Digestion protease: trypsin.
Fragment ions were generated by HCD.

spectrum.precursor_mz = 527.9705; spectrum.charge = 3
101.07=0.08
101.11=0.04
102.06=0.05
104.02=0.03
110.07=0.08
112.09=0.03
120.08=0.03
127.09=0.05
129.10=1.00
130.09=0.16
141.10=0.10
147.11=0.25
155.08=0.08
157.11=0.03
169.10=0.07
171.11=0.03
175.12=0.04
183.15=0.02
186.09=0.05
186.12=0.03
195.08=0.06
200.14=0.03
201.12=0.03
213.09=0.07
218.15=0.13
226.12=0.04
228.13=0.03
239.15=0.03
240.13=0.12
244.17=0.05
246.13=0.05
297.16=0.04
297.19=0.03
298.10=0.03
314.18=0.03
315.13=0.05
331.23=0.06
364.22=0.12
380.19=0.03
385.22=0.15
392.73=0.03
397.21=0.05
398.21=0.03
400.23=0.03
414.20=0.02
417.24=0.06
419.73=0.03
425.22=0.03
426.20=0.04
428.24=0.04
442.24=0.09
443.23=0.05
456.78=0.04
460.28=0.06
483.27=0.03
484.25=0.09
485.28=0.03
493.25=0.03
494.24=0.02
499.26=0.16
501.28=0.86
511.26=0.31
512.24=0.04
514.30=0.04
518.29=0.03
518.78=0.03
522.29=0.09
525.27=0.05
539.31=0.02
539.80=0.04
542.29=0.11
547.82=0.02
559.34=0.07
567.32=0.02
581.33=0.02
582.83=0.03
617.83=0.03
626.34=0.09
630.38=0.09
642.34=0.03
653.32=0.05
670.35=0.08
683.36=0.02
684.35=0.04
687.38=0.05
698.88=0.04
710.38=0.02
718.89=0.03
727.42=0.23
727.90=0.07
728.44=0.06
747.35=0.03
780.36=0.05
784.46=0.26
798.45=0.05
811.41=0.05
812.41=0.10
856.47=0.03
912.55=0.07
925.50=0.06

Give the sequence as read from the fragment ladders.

The 3+ precursor ion, m/z 527.9705, has neutral mass 1580.890 Da.

y ladder (C-terminus first), start = water + proton (19.018):
y1 147.11: +128.09 = K
y2 218.15: +71.04 = A
y3 331.23: +113.08 = L/I
y4 460.28: +129.05 = E
y5 559.34: +99.06 = V
y6 630.38: +71.04 = A
y8 784.46: +154.08 = possibly G + P (order not shown)
y9 912.55: +128.09 = K
Last y ion to MH+: 669.35 = residues left unassigned

b ions: N-terminus first, starting mass one proton (1.007):
b2 186.12: +185.11 = possibly G + K (order not shown)
b3 314.18: +128.06 = Q
b4 443.23: +129.05 = E
b5 542.29: +99.06 = V
b6 670.35: +128.06 = Q
b7 798.45: +128.10 = K

Sequence with mass gaps: {185.11}QEVQK{154.08}AVELAK. Read L as L or I.

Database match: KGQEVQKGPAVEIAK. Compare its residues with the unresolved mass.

- KG: calculated 185.116, observed 185.11
- GP: calculated 154.074, observed 154.08
Calculated mass 1580.889 Da; observed 1580.890 Da.

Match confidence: 99%
Peaks accounted for:
101.07: immonium Q
101.11: a1
102.06: immonium E
129.10: y1-H2O
130.09: y1-NH3
147.11: y1
169.10: b2-NH3
186.12: b2
200.14: y2-H2O
201.12: y2-NH3
218.15: y2
226.12: internal-GPA
297.16: b3-NH3
314.18: b3
315.13: internal-GQE
331.23: y3
364.22: y7 2+
392.73: y8 2+
414.20: internal-GQEV
425.22: b4-H2O
426.20: b4-NH3
428.24: b8 2+
443.23: b4
456.78: y9 2+
460.28: y4
514.30: a5
522.29: precursor-NH3 3+
525.27: b5-NH3
542.29: b5
559.34: y5
617.83: b12-NH3 2+
626.34: b12 2+
630.38: y6
653.32: b6-NH3
670.35: b6
718.89: y14-NH3 2+
784.46: y8
798.45: b7
912.55: y9